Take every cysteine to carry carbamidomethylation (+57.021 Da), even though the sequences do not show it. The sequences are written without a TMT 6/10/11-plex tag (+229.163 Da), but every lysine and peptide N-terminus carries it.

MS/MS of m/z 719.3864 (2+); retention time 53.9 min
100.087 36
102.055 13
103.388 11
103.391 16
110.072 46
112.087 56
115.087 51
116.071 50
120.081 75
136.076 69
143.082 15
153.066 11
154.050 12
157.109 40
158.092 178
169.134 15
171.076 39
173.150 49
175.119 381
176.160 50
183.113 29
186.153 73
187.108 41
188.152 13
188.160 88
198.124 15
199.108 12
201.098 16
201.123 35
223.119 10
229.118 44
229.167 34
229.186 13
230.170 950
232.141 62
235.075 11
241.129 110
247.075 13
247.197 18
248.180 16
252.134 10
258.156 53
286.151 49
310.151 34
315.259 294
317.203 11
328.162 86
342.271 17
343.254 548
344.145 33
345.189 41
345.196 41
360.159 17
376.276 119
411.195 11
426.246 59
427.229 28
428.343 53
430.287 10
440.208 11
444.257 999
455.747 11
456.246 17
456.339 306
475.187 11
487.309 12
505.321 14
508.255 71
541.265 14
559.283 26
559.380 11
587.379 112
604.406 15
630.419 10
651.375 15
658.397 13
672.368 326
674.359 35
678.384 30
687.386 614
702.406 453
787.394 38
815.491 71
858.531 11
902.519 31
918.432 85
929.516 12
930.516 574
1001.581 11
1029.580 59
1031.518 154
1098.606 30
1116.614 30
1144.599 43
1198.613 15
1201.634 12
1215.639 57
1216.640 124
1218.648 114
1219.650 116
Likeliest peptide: LLMDLDVSM(+15.99)R
How sure: confident, 99%
Modified residues: oxidation on M9; Error: +0.9 ppm; Matched intensity: 73%; Backbone bonds with an ion: 9 of 9; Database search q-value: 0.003; Observed mass: 1436.758 Da
Peaks accounted for: y4-CH4SO = 444.257 | intact tag = 230.170 | parent-CH4SO++ = 687.386 | b6 = 930.516 | b1 = 343.254 | b4 = 702.406 | y1 = 175.119 | y6-CH4SO = 672.368 | b2 = 456.339 | a1 = 315.259 | y1-NH3 = 158.092 | y9-CH4SO = 1031.518 | b3 = 587.379 | y8-CH4SO = 918.432 | y4 = 508.255 | b5 = 815.491 | b7 = 1029.580 | R-NH3 immonium = 112.087 | a2 = 428.343 | y2-CH4SO = 258.156 | y3-CH4SO = 345.189 | y1-H2O = 157.109 | y7-CH4SO = 787.394 | internal DLD = 344.145 | a6 = 902.519 | b8-H2O = 1098.606 | b8 = 1116.614 | y5-CH4SO = 559.283 | internal LMD = 360.159 | internal MDLD = 475.187 | a3 = 559.380

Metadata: The sample analysed here came from Mus musculus. Protease for the digest: trypsin. Run on Q Exactive, fragmented with HCD.